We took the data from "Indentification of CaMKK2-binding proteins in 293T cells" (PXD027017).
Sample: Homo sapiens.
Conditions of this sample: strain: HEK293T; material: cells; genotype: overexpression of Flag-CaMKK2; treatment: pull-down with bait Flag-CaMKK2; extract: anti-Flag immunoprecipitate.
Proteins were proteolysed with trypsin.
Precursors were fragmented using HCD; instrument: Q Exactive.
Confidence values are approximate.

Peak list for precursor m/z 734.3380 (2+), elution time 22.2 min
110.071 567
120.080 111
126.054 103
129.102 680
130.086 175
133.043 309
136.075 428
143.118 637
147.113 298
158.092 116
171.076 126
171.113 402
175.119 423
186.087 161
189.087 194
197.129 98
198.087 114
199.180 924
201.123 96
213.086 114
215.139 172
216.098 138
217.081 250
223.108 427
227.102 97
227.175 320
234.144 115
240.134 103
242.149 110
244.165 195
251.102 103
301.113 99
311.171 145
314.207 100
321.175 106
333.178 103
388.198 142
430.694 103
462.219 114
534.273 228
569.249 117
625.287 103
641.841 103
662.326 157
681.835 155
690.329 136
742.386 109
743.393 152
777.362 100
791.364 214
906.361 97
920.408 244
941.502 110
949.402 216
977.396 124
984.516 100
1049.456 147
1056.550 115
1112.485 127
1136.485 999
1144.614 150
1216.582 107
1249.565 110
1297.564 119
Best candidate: AVANYD[Carbamidomethyl]SVEEGEK (0.90)
Theoretical neutral mass: 1466.6525 Da
Mass error: +6.1 ppm
Matched intensity: 27%
Cleavages seen: 9 of 12
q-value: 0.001
Protein: Peroxisomal multifunctional enzyme type 2 (HSD17B4, P51659)
Protein positions: 69-81
Precursor neutral mass: 1466.661 Da
Peak labels:
  129.102 y1-H2O
  130.086 y1-NH3
  136.075 immonium Y
  143.118 a2
  147.113 y1
  171.113 b2
  242.149 b3
  333.178 y3
  462.219 y4
  690.329 y6
  777.362 y7
  949.402 y8
  1112.485 y9
  1297.564 y11